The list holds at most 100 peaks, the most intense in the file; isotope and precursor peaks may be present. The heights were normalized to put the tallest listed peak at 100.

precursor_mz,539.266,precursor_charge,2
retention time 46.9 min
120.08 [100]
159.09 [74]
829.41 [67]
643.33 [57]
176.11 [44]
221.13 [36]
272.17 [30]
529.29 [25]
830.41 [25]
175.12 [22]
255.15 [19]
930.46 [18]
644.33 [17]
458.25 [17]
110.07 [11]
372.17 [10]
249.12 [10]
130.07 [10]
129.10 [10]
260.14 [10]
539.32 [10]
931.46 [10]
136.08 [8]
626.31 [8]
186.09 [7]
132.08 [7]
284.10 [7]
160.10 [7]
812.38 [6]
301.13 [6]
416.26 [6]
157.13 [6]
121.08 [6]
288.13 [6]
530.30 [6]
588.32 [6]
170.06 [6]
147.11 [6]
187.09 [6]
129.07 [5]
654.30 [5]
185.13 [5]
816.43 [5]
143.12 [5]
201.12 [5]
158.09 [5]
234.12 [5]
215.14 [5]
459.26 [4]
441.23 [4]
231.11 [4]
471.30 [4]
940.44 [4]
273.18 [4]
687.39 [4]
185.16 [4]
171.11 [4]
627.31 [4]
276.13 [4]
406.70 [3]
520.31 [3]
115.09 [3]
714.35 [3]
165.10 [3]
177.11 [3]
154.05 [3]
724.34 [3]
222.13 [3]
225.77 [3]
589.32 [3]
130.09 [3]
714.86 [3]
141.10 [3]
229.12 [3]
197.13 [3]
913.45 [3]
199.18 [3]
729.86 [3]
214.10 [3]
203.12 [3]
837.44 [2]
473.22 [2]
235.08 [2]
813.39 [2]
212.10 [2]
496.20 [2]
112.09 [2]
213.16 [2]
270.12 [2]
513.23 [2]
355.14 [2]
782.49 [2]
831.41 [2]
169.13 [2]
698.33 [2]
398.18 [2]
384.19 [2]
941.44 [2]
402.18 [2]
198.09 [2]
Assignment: FTWNAWPR - 99%
Formula: C53H68N14O11
Calculated mass: 1076.5192 Da
Share of listed intensity explained: 68%
Cleavages seen: 7 of 7
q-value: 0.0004
Order taken from the database: none
Peaks accounted for:
m/z 112.09: Imm-R-17
m/z 120.08: Imm-F
m/z 121.08: Imm-F isotope
m/z 158.09: y1-17
m/z 159.09: Imm-W
m/z 160.10: Imm-W isotope
m/z 175.12: y1
m/z 221.13: a2
m/z 222.13: a2 isotope
m/z 231.11: b2-18
m/z 249.12: b2
m/z 255.15: y2-17
m/z 260.14: internal-TW-28
m/z 270.12: internal-TW-18
m/z 272.17: y2
m/z 273.18: y2 isotope
m/z 288.13: internal-TW
m/z 301.13: internal-WN
m/z 372.17: internal-WNA
m/z 402.18: internal-TWN
m/z 406.70: y6-17(2+)
m/z 441.23: y3-17
m/z 458.25: y3
m/z 459.26: y3 isotope
m/z 473.22: internal-TWNA
m/z 529.29: y4
m/z 530.30: y4 isotope
m/z 626.31: y5-17
m/z 627.31: y5-17 isotope
m/z 643.33: y5
m/z 644.33: y5 isotope
m/z 812.38: y6-17
m/z 813.39: y6-17 isotope
m/z 829.41: y6
m/z 830.41: y6 isotope
m/z 831.41: y6 2nd isotope
m/z 930.46: y7
m/z 931.46: y7 isotope

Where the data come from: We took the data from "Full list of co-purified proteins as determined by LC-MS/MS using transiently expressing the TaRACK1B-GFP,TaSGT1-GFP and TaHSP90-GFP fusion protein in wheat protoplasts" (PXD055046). Derived from Triticum aestivum. Sample conditions: material: protoplasts; genotype: transient expression of TaSGT1-GFP; treatment: bait TaSGT1-GFP; time: 16 h after transfection; extract: immunoprecipitation eluate. Enzymatic digestion was performed using trypsin. MS2 fragmentation method: HCD.